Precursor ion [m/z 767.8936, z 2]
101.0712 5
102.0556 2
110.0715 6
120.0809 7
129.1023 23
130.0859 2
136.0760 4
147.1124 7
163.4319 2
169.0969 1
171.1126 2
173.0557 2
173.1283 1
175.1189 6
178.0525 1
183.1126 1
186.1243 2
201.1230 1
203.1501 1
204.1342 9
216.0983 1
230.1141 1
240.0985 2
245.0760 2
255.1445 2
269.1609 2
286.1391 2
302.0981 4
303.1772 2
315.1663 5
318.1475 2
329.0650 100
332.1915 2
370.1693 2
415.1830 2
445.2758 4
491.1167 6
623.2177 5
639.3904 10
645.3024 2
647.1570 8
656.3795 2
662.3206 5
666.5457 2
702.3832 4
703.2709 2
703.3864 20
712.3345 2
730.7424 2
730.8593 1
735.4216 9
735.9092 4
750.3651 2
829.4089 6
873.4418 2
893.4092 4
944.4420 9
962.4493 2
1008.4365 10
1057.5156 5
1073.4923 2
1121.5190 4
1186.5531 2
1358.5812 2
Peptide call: KGSNFQWNQLQGK
Probability: 99%
Other candidates: none
Mods: none
Elemental formula: C68H103N21O20
Precursor error: +2.5 ppm
Explained intensity: 27%
Cleavages seen: 7 of 12
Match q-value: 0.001
Measured neutral mass: 1533.773 Da
Order taken from the database: K1-G2, S3-Q6, W7-N8
Peaks accounted for:
ion	m/z
y1-H2O	129.1023
b8-H2O	944.4420
y2	204.1342
y1	147.1124
imm. F	120.0809
b6	662.3206
imm. Q	101.0712
y3-NH3	315.1663
y4	445.2758
y1-NH3	130.0859
y7	873.4418
b2	186.1243
y3	332.1915
b8	962.4493
b4-NH3	370.1693
b9-NH3	1073.4923
b10-NH3	1186.5531
b6-NH3	645.3024
b3-H2O	255.1445
b2-NH3	169.0969

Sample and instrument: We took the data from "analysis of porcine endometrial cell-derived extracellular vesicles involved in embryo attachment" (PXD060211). The biological material was derived from Sus scrofa domesticus. Protein cleavage by trypsin. Mass spectrometer: Q Exactive.